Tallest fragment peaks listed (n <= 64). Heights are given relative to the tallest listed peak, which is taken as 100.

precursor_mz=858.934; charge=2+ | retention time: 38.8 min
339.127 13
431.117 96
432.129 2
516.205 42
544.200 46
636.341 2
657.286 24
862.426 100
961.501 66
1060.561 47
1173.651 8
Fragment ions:
636.341  y6
862.426  y8 +PE
961.501  y9 +V
1060.561  y10 +V
1173.651  y11 +L
431.117  b4
544.200  b5 +L
657.286  b6 +L
516.205  a5
Peptide candidates:
* (pyro)-QGDM(ox)LLVVPEGAYAVR, probability 90%
PTMs: cyclisation to pyroglutamate on the N-terminus and oxidation on M4; Theoretical neutral mass: 1715.8553 Da; Bond coverage: 6 of 15; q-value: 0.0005; Protein: DUF642 domain-containing protein (COLO4_23985, A0A1R3IDP8); Precursor neutral mass: 1715.853 Da

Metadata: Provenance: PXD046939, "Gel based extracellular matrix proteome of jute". Taxon: Corchorus olitorius. The study builds a reference extracellular matrix (cell wall) proteome of jute seedlings, the stem-rot-susceptible cultivar O-4. The ECM fraction was purified by mechanical disruption and CaCl2 extraction, checked for purity against crude extract and supernatants on 1-D gels, and gel bands of the enriched fraction were identified by LC-MS/MS in three biological replicates. Protein cleavage by trypsin. Instrument = TripleTOF 6600.